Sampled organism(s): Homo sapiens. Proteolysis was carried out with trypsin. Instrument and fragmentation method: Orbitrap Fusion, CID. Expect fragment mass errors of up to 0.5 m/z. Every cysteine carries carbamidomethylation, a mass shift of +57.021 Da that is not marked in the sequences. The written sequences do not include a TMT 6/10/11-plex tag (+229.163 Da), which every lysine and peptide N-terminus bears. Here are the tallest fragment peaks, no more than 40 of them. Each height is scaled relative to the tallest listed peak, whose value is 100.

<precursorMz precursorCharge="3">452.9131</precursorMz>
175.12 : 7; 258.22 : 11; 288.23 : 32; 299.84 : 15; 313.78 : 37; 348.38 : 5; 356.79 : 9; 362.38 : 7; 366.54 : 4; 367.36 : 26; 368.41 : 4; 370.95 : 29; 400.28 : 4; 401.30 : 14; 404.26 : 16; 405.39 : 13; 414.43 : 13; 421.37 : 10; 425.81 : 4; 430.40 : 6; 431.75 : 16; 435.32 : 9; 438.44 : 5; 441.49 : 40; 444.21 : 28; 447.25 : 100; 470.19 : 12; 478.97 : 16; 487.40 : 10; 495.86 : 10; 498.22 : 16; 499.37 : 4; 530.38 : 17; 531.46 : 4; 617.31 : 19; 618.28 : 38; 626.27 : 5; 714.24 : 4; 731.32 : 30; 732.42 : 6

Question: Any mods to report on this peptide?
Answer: Nope.

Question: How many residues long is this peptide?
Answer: The peptide is 9 residues long.

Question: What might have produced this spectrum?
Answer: HMQNSEIIR (99%)

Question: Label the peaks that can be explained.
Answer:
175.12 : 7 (y1); 258.22 : 11 (n/a); 288.23 : 32 (y2); 299.84 : 15 (n/a); 313.78 : 37 (b3²⁺); 348.38 : 5 (n/a); 356.79 : 9 (n/a); 362.38 : 7 (n/a); 366.54 : 4 (y6²⁺); 367.36 : 26 (b1); 368.41 : 4 (b1+i); 370.95 : 29 (b4²⁺); 400.28 : 4 (n/a); 401.30 : 14 (y3); 404.26 : 16 (n/a); 405.39 : 13 (n/a); 414.43 : 13 (b5²⁺); 421.37 : 10 (y7-H2O²⁺); 425.81 : 4 (n/a); 430.40 : 6 (y7²⁺); 431.75 : 16 (n/a); 435.32 : 9 (n/a); 438.44 : 5 (n/a); 441.49 : 40 (n/a); 444.21 : 28 (n/a); 447.25 : 100 (prec-H2O³⁺); 470.19 : 12 (n/a); 478.97 : 16 (b6²⁺); 487.40 : 10 (n/a); 495.86 : 10 (y8²⁺); 498.22 : 16 (b2); 499.37 : 4 (b2+i); 530.38 : 17 (y4); 531.46 : 4 (y4+i); 617.31 : 19 (y5); 618.28 : 38 (n/a); 626.27 : 5 (b3); 714.24 : 4 (n/a); 731.32 : 30 (y6); 732.42 : 6 (y6+i)

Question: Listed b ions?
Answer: b1, b2, b3, b4, b5 and b6.

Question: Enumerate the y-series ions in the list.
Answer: y1, y2, y3, y4, y5, y6, y7 and y8.

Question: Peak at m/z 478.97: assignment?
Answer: At m/z 478.97 the ion is b6²⁺, which denotes the first 6 residues (HMQNSE), charge 2+.